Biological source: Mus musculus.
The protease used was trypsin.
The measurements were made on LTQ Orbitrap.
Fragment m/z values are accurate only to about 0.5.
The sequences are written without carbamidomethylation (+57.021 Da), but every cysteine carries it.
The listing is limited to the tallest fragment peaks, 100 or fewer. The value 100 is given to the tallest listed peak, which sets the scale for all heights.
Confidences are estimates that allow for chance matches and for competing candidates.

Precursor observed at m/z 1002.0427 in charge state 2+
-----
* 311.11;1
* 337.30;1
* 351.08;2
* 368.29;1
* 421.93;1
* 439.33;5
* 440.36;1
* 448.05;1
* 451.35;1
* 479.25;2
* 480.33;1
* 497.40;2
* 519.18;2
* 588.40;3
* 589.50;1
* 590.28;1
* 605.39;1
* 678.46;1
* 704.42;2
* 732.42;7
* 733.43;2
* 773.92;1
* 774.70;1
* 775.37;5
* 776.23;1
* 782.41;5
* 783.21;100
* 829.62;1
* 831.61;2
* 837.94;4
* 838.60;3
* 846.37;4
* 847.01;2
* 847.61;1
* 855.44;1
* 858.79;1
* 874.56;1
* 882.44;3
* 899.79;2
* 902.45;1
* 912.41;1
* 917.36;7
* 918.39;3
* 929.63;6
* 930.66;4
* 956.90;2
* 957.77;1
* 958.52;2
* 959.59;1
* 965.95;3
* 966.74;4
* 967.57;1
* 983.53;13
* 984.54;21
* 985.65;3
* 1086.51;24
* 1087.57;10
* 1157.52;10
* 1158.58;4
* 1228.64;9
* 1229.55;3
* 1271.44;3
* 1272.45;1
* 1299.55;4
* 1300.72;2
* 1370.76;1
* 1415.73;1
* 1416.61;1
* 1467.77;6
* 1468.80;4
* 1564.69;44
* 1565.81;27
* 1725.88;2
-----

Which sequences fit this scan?
APAAQPPAAAAPSAVGSPAAAPR(+6.02)
Certainty: 0.99
Lower-ranked matches: none found

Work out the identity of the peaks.
439.33 is b5, 440.36 is b5 M+1, 588.40 is y6, 589.50 is y6 M+1, 732.42 is y8, 733.43 is y8 M+1, 775.37 is b9, 776.23 is b9 M+1, 783.21 is y18(2+), 831.61 is y9, 837.94 is y19-18(2+), 846.37 is b10, 882.44 is y20(2+), 917.36 is b11, 918.39 is b11 M+1, 966.74 is y22(2+), 1086.51 is y12, 1087.57 is y12 M+1, 1157.52 is y13, 1158.58 is y13 M+1, 1228.64 is y14, 1229.55 is y14 M+1, 1271.44 is b15, 1272.45 is b15 M+1, 1299.55 is y15, 1300.72 is y15 M+1, 1467.77 is y17, 1468.80 is y17 M+1, 1564.69 is y18

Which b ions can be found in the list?
b5, b9, b10, b11 and b15.

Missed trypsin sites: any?
None.

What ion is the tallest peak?
Peak m/z 783.21 -> y18(2+): the last 18 residues (PPAAAAPSAVGSPAAAPR), charge 2+.

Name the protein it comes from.
Coiled-coil-helix-coiled-coil-helix domain-containing protein 2 (Chchd2, Q9D1L0), residues 29 to 51 (shared; other genes: 1).